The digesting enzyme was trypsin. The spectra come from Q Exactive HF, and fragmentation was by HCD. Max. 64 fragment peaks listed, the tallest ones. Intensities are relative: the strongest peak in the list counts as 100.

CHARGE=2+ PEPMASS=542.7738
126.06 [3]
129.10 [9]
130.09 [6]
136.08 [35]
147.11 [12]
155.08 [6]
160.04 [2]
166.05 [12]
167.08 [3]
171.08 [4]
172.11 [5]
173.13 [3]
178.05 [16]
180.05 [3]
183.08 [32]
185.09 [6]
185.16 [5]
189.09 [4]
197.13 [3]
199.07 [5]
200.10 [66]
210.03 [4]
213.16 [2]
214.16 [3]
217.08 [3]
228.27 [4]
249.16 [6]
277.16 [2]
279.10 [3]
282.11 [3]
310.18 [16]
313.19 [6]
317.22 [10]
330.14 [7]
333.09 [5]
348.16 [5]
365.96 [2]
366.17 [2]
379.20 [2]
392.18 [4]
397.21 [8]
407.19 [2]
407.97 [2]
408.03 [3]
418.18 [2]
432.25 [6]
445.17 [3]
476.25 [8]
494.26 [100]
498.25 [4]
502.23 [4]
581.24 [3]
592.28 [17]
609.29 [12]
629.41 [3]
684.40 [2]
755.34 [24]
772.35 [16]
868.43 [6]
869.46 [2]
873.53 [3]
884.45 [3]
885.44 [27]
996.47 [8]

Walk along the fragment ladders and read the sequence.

The 2+ precursor ion, m/z 542.7738, has neutral mass 1083.533 Da.

The y ladder begins at 19.018 (water plus a proton) and is read from the C-terminus:
y1 147.11: +128.09 = K
y2 310.18: +163.07 = Y
y3 397.21: +87.03 = S
y4 494.26: +97.05 = P
y5 609.29: +115.03 = D
y6 772.35: +163.06 = Y
y7 885.44: +113.09 = L/I
From the last y ion to the intact peptide (MH+): 199.10 = maybe A + Q; order not shown

Beginning at a proton (1.007), read the b ions from the N-terminus:
b2 200.10: +199.09 = maybe A + Q; order not shown
b3 313.19: +113.09 = L/I
b4 476.25: +163.06 = Y

Reading, N- to C-terminus: [gap 199.09]LYDPSYK (unresolved stretches are given as masses). Mass does not tell L from I, so L stands for either.

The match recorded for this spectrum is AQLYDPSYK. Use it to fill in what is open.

199.09 Da is AQ, whose residues add up to 199.096.
Peptide mass: 1083.524 Da (calculated).

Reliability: 0.90
Labelled peaks: 147.11: y1, 310.18: y2, 397.21: y3, 494.26: y4, 609.29: y5, 772.35: y6, 885.44: y7, 200.10: b2, 313.19: b3, 476.25: b4, 129.10: y1-H2O, 130.09: y1-NH3, 379.20: y3-H2O, 996.47: y8-NH3, 498.25: y8-H2O^2+, 183.08: b2-NH3, 172.11: a2, 167.08: int(PS-H2O), 185.09: int(PS), 249.16: int(LY-CO), 277.16: int(LY), 279.10: int(YD), 330.14: int(PSY-H2O), 348.16: int(PSY), 392.18: int(LYD), 136.08: imm. Y